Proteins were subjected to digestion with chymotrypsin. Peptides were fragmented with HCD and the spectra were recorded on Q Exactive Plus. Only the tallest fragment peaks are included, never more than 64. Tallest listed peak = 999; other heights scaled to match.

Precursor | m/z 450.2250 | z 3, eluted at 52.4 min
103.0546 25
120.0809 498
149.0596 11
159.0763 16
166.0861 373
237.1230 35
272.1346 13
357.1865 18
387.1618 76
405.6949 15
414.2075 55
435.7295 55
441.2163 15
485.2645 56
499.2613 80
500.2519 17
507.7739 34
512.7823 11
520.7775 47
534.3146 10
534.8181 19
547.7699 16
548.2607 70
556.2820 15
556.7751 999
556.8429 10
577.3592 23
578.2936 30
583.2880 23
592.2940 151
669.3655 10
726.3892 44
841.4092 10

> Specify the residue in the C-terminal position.
F (phenylalanine).

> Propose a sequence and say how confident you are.
RDDIGRNAVDAF (confident)

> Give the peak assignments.
b10++ at 556.7751, immonium F at 120.0809, y1 at 166.0861, b11++ at 592.2940, b9++ at 499.2613, b3 at 387.1618, b10-NH3++ at 548.2607, b7++ at 414.2075, y2 at 237.1230, b11-H2O++ at 583.2880, b6++ at 357.1865, b10-H2O++ at 547.7699, b8-NH3++ at 441.2163, b7-NH3++ at 405.6949, b2 at 272.1346

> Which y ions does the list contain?
y1 and y2.